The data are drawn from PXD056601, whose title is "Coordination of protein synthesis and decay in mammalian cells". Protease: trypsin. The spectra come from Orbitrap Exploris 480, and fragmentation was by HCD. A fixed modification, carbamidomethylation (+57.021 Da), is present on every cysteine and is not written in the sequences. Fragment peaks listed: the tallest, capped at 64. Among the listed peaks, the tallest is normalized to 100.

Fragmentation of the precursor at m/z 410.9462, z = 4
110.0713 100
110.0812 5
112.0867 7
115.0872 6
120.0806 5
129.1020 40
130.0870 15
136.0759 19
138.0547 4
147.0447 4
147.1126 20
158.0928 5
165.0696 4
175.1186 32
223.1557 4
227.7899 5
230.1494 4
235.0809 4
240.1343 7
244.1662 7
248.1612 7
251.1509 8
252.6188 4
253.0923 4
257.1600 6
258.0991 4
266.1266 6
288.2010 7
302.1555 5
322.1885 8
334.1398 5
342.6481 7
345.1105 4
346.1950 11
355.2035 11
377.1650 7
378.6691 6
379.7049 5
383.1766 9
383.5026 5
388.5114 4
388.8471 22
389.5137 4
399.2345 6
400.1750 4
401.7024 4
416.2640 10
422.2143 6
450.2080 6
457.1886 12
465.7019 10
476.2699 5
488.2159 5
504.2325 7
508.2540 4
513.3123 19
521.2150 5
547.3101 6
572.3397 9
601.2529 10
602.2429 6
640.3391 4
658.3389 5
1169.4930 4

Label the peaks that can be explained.
175.1186 is y1 +R; 288.2010 is y2 +I; 416.2640 is y3 +Q; 513.3123 is y4 +P; 257.1600 is y4(2+); 422.2143 is y7(2+) +DQS; 342.6481 is b6(2+); 457.1886 is b8(2+) +ND; 521.2150 is b9(2+) +Q; 158.0928 is y1-NH3; 399.2345 is y3-NH3; 240.1343 is b2-H2O; 334.1398 is b6-NH3(2+); 230.1494 is a2; 110.0713 is Imm-H; 112.0867 is Imm-R-NH3

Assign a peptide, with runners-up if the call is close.
1. KEDSHSNDQSPQIR - confident, 99%

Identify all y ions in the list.
y1, y2, y3, y4 and y7.

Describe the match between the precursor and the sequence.
Calculation gives m/z 410.9460, hence an error of +0.4 ppm.

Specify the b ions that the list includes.
b6, b8 and b9.

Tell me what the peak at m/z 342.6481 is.
m/z 342.6481 is identified as b6(2+), representing the first 6 residues (KEDSHS), charge 2+.